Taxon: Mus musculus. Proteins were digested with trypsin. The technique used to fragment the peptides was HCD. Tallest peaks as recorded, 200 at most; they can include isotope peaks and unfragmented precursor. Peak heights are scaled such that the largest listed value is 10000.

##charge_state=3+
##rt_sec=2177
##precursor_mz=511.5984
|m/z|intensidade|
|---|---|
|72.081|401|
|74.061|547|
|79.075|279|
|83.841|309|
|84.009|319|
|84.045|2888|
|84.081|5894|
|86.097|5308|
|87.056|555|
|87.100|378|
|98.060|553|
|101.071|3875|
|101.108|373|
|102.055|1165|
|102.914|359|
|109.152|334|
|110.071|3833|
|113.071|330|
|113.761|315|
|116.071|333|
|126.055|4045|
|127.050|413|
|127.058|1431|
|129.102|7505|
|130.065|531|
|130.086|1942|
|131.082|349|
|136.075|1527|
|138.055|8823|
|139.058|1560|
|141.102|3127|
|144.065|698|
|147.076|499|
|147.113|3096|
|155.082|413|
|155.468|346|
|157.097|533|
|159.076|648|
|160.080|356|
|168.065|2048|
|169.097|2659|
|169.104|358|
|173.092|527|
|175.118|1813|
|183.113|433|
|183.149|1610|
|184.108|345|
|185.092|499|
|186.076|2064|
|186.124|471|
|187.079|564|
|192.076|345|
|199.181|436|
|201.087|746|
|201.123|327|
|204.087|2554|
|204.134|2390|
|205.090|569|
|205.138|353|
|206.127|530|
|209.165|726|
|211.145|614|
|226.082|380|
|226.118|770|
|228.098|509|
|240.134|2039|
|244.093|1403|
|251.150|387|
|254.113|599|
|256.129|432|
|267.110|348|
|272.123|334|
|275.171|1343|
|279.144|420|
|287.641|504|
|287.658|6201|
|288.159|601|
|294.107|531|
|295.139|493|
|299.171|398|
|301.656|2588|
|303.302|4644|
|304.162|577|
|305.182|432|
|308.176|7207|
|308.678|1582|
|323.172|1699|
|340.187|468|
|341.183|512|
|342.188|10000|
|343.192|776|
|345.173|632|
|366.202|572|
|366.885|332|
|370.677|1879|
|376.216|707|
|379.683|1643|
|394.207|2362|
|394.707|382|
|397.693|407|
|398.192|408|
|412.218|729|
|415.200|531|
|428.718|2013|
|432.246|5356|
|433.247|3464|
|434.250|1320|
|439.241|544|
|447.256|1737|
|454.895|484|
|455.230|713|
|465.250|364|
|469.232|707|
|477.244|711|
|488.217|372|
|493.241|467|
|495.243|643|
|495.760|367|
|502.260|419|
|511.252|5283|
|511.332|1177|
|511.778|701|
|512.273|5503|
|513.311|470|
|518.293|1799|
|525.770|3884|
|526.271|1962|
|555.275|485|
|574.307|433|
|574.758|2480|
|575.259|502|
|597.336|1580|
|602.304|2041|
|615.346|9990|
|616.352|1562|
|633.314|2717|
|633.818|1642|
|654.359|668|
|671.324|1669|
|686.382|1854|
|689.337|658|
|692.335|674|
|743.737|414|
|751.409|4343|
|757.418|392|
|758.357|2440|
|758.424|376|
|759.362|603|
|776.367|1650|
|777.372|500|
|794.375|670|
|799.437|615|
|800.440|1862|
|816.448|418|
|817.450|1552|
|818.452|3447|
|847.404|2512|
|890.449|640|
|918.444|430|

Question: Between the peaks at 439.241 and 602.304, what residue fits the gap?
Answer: Between the peaks lies a gap of 163.063, matching tyrosine (Y), for which the residue mass is 163.063.

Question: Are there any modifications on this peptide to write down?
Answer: None to report.

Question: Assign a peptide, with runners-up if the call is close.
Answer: RANPYSSAAPAATAGK (confidence 99%)

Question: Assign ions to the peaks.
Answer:
| m/z | ion |
|---|---|
| 147.113 | y_1 |
| 74.061 | y_1 2+ |
| 204.134 | y_2 |
| 275.171 | y_3 |
| 376.216 | y_4 |
| 447.256 | y_5 |
| 518.293 | y_6 |
| 615.346 | y_7 |
| 308.176 | y_7 2+ |
| 686.382 | y_8 |
| 757.418 | y_9 |
| 342.188 | b_3 |
| 439.241 | b_4 |
| 602.304 | b_5 |
| 301.656 | b_5 2+ |
| 689.337 | b_6 |
| 345.173 | b_6 2+ |
| 776.367 | b_7 |
| 847.404 | b_8 |
| 918.444 | b_9 |
| 129.102 | y_1-H2O |
| 130.086 | y_1-NH3 |
| 186.124 | y_2-H2O |
| 597.336 | y_7-H2O |
| 299.171 | y_7-H2O 2+ |
| 671.324 | b_6-H2O |
| 758.357 | b_7-H2O |
| 379.683 | b_7-H2O 2+ |
| 415.200 | b_8-H2O 2+ |
| 574.307 | a_5 |
| 890.449 | a_9 |
| 240.134 | internal-AAP |
| 341.183 | internal-PAAT |
| 412.218 | internal-PAATA |
| 84.081 | immonium K-NH3 |
| 87.056 | immonium N |
| 101.108 | immonium K |
| 136.075 | immonium Y |
| 205.138 | y_2 M+1 |
| 308.678 | y_7 2+ M+1 |
| 343.192 | b_3 M+1 |
| 616.352 | y_7 M+1 |
| 758.424 | y_9 M+1 |
| 759.362 | b_7-H2O M+1 |
| 777.372 | b_7 M+1 |

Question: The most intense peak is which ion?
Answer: m/z 342.188: b_3, the first 3 residues (RAN), charge 1+.

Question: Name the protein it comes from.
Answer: MORC family CW-type zinc finger protein 4 (Morc4, Q8BMD7), residues 724 to 739.